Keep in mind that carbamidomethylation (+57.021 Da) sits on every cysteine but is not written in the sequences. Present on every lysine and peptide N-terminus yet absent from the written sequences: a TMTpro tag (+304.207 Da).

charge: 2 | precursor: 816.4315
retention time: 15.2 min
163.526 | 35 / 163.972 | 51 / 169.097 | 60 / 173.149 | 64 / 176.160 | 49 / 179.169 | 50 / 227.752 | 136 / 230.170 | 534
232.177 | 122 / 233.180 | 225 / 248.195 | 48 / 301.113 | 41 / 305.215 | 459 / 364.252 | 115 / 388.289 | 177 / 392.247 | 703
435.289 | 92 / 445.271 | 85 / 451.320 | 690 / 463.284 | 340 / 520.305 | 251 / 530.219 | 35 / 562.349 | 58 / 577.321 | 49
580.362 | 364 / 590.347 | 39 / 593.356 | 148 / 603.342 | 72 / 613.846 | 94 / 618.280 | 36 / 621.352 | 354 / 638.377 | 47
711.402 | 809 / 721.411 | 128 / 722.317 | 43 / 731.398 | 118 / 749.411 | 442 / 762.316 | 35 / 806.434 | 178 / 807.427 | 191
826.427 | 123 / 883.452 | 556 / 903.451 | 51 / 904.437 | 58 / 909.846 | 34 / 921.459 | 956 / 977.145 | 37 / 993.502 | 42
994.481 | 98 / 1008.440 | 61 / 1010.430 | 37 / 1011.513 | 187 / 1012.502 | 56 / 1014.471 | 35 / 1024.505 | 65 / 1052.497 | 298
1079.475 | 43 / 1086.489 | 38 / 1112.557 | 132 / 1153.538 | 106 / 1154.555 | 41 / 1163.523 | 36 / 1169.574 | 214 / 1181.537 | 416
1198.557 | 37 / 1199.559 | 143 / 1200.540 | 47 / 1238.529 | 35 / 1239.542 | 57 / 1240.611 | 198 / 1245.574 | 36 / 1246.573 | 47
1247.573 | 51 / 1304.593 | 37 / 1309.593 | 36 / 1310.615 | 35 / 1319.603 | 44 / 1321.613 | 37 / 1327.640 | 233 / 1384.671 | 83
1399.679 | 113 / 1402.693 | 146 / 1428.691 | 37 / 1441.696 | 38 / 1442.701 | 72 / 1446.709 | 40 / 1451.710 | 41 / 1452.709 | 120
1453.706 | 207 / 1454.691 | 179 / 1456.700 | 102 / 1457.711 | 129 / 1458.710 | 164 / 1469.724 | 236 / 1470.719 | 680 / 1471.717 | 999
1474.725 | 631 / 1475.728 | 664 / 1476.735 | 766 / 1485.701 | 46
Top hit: SAGTQGDMEK
Confidence in the match: high, 99%
Modified residues: only the fixed ones; Molecular formula: C55[13C]14H116N14[15N]4O24S; Monoisotopic mass: 1630.8482 Da; Precursor error: +0.2 ppm; Intensity explained: 51%; Bond coverage: 9 of 9; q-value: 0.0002; Taxon: Homo sapiens; Measured neutral mass: 1630.848 Da
Peaks accounted for: 921.46 -> b7, 711.40 -> y3, 392.25 -> b1, 451.32 -> y1, 883.45 -> y5, 305.22 -> whole tag, 749.41 -> b5, 1181.54 -> b9, 580.36 -> y2, 621.35 -> b4, 463.28 -> b2, 1052.50 -> b8, 520.31 -> b3, 1169.57 -> y8, 1240.61 -> y9, 807.43 -> precursor-18^2, 1011.51 -> y6, 806.43 -> b6, 593.36 -> a4, 1112.56 -> y7, 721.41 -> a5, 826.43 -> y4, 731.40 -> b5-18, 364.25 -> a1, 994.48 -> y6-17, 435.29 -> a2, 445.27 -> b2-18, 603.34 -> b4-18, 1024.51 -> a8, 562.35 -> y2-18, 904.44 -> b7-17, 903.45 -> b7-18, 993.50 -> y6-18, 301.11 -> int. QGD, 1163.52 -> b9-18

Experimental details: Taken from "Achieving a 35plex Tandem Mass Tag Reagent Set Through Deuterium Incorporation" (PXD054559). The sample originates from Homo sapiens. The sample: material: cells. The protease here was trypsin. Tandem mass spectra were obtained by HCD.